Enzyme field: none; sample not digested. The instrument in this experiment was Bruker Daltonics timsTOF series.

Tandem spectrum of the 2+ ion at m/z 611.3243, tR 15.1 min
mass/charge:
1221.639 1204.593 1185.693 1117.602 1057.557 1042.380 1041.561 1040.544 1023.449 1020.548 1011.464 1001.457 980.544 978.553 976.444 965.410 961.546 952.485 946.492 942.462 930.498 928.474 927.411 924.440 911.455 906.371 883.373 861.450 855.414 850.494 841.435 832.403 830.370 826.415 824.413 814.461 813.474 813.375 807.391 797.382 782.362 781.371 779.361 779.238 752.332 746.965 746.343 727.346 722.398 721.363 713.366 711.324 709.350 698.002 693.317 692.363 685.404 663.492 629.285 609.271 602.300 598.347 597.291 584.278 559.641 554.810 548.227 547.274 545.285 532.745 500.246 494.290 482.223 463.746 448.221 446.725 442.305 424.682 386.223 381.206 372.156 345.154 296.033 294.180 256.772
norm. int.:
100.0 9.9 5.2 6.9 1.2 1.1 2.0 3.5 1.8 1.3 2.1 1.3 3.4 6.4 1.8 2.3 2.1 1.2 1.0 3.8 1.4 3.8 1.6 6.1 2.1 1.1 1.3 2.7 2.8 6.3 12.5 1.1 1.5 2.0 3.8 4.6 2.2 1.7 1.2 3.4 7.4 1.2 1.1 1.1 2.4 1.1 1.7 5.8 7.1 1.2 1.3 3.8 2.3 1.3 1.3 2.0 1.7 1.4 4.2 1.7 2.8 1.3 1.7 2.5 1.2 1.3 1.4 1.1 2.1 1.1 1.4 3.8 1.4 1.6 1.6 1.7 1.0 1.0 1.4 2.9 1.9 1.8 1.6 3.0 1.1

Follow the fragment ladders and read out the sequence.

Since the precursor at m/z 611.3243 has charge 2+, its neutral mass is 1220.634 Da.

Stepping through the y ions from the C-terminus, beginning from water plus a proton (19.018):
y2 294.180: +275.162 = possibly F + K (order not shown)
y3 381.206: +87.026 = S
y4 494.290: +113.084 = L/I
y6 722.398: +228.108 = possibly D + L/I, or E + V, or M + P (order not shown)
y7 850.494: +128.096 = K
y8 978.553: +128.059 = Q
Mass difference, last y ion to MH+: 243.09 = possibly D + Q, or E + N, or G + W (order not shown)

b ladder from the N-terminus, baseline proton = 1.007:
b ion 372.156: +371.149 = residues left unassigned
b ion 500.246: +128.090 = K
b ion 629.285: +129.039 = E
b ion 841.435: +212.150 = possibly L/I + V (order not shown)
b ion 928.474: +87.039 = S
Delta mass, final b ion to full peptide (MH+ minus water): 275.16 = possibly F + K (order not shown)

Across the two ladders, b 629.285 to the complement of y 494.290: 99.07 = V

Sequence with mass gaps: [243.09 Da]QKEVLS[275.162 Da]. Leu and Ile weigh the same, so both are written L.

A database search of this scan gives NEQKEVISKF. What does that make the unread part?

The gap of 243.09 is NE, calculated 243.086.
The gap of 275.162 is KF, calculated 275.163.
The whole peptide comes to 1220.640 Da, against 1220.634 measured.

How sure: almost certain
Ion assignments: y2 at 294.180; b3 at 372.156; y3 at 381.206; b4-H2O at 482.223; y4 at 494.290; b4 at 500.246; y9-H2O(2+) at 545.285; parent-H2O(2+) at 602.300; b5 at 629.285; b6-NH3 at 711.324; y6 at 722.398; b7-NH3 at 824.413; b7 at 841.435; y7 at 850.494; b8-NH3 at 911.455; b8 at 928.474; y8-NH3 at 961.546; y8 at 978.553; parent at 1221.639